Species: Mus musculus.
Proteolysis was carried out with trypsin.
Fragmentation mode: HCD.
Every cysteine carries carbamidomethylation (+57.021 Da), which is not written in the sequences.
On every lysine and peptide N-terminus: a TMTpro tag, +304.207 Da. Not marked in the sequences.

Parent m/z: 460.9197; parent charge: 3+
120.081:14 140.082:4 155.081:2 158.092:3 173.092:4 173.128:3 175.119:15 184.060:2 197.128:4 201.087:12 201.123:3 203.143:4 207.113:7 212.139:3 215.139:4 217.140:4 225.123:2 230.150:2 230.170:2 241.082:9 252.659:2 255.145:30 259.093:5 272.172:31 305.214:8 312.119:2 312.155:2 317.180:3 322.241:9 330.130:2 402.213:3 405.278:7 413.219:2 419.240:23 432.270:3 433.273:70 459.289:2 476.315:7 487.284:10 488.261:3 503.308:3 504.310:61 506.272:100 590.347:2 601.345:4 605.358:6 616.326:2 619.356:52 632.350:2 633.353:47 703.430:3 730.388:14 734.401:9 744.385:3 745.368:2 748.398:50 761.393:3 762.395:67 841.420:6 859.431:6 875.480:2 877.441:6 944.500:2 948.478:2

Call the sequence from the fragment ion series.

A neutral mass of 1379.737 Da follows from the precursor at m/z 460.9197 with charge 3+.

Start at 19.018 (water plus a proton) and follow the y series from the C-terminus:
y1 175.119: +156.101 = R
y2 272.172: +97.053 = P
y3 419.240: +147.068 = F
y4 506.272: +87.032 = S
y5 619.356: +113.084 = L/I
y6 748.398: +129.042 = E
y7 877.441: +129.043 = E
y8 948.478: +71.037 = A
MH+ exceeds the last y ion by 432.27, corresponding to Q with the terminal +304.21

In the b series, reading runs from the N-terminus and begins at a proton (1.007):
b1 433.273: +432.266 = Q with the terminal +304.21
b2 504.310: +71.037 = A
b3 633.353: +129.043 = E
b4 762.395: +129.042 = E
b5 875.480: +113.085 = L/I

So the match is QAEELSFPR, and its mass works out to 1379.737 Da. The mass differences alone cannot distinguish L from I.

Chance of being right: 0.99
Peak labels: imm(F) = 120.081, y1-NH3 = 158.092, AE-CO internal = 173.092, LS-CO internal = 173.128, y1 = 175.119, AE internal = 201.087, LS internal = 201.123, EE-H2O internal = 241.082, y2-NH3 = 255.145, EE internal = 259.093, y2 = 272.172, whole tag = 305.214, AEE-H2O internal = 312.119, AEE internal = 330.130, y3-NH3 = 402.213, a1 = 405.278, y3 = 419.240, b1 = 433.273, a2 = 476.315, b2-NH3 = 487.284, y4-H2O = 488.261, b2 = 504.310, y4 = 506.272, y5-H2O = 601.345, a3 = 605.358, b3-NH3 = 616.326, y5 = 619.356, b3 = 633.353, y6-H2O = 730.388, a4 = 734.401, b4-H2O = 744.385, b4-NH3 = 745.368, y6 = 748.398, b4 = 762.395, y7-H2O = 859.431, b5 = 875.480, y7 = 877.441, b6-H2O = 944.500, y8 = 948.478